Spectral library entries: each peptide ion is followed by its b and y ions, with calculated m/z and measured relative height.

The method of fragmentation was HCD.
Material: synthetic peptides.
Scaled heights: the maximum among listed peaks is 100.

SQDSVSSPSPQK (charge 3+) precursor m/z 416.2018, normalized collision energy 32
[
147.113/55 y1;
216.098/100 b2;
278.658/30 y5++;
331.125/30 b3;
372.224/88 y3;
418.157/24 b4;
459.256/43 y4;
556.309/26 y5;
730.373/22 y7
]

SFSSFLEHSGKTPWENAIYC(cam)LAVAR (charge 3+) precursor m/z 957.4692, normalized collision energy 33
[
175.119/37 y1;
235.108/11 b2;
246.156/10 y2;
322.140/12 b3;
345.224/8 y3;
409.172/10 b4;
416.262/13 y4;
529.346/13 y5;
689.376/33 y6;
781.893/10 y13++;
852.440/100 y7;
935.426/14 b8;
953.442/12 b17++;
965.524/50 y8;
1036.561/31 y9;
1037.020/8 y18++;
1079.479/7 b10;
1091.516/10 b19++;
1150.604/37 y10;
1279.646/31 y11;
1308.622/10 b12;
1562.778/21 y13
]

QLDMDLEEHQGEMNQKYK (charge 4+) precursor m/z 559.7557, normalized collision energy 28
[
147.113/12 y1;
242.150/10 b2;
310.176/14 y2;
340.690/5 y5++;
357.177/2 b3;
406.210/20 y6++;
421.536/8 y10+++;
438.271/10 y3;
464.551/10 y11+++;
499.242/7 y8++;
507.565/15 y12+++;
545.259/68 y13+++;
563.271/9 y9++;
566.330/12 y4;
583.602/88 y14+++;
603.244/2 b5;
627.282/43 y15+++;
631.801/34 y10++;
665.624/40 y16+++;
680.373/16 y5;
696.322/37 y11++;
703.319/2 y17+++;
716.328/8 b6;
760.844/67 y12++;
811.413/10 y6;
817.386/36 y13++;
874.899/100 y14++;
940.419/7 y15++;
997.477/9 y8;
997.933/2 y16++;
1125.536/2 y9
]

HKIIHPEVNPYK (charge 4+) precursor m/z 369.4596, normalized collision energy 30
[
147.113/29 y1;
204.118/44 y3++;
266.161/17 b2;
285.833/4 b7+++;
310.176/44 y2;
315.198/45 b5++;
363.724/20 b6++;
379.245/5 b3;
389.221/1 b10+++;
407.229/55 y3;
428.245/100 b7++;
477.780/23 b8++;
492.251/1 y8++;
492.329/14 b4;
521.272/1 y4;
534.801/5 b9++;
629.388/33 b5
]